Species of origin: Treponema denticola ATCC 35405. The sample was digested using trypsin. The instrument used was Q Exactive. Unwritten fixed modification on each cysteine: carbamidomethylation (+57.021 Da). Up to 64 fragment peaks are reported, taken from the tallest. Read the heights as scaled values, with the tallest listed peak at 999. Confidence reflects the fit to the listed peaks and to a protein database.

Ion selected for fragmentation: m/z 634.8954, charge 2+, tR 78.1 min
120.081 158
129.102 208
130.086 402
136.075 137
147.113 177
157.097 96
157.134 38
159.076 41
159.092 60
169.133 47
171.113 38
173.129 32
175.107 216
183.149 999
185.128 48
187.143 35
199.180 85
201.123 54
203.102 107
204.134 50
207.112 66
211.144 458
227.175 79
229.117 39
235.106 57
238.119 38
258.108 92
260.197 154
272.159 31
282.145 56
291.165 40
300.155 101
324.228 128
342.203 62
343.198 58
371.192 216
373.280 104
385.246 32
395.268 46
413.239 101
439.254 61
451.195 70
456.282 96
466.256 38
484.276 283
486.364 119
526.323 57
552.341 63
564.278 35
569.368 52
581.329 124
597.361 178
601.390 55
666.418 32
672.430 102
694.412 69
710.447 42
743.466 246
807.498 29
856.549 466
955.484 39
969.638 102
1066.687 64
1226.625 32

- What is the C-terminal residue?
  K, that is, lysine.

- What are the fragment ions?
  129.102: y1-H2O
130.086: y1-NH3
147.113: y1
175.107: a2
203.102: b2
258.108: internal AAD
260.197: y2
272.159: a3
282.145: b3-H2O
300.155: b3
324.228: internal PIL
342.203: internal DLL
371.192: internal LAAD
373.280: y3
385.246: a4
395.268: internal PILA
413.239: b4
486.364: y4
526.323: b5
569.368: a6
581.329: internal PILAAD
597.361: b6
601.390: y5
672.430: y6
743.466: y7
856.549: y8
969.638: y9
1066.687: y10

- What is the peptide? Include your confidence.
    TTPILAADLLLK 99%

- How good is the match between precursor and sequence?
  Since the calculated m/z is 634.8948, the error works out to +0.9 ppm.

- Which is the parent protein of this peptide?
  TrkA domain protein (TDE_0294, Q73QZ9), residues 127 to 138.

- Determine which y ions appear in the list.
  y1, y2, y3, y4, y5, y6, y7, y8, y9 and y10.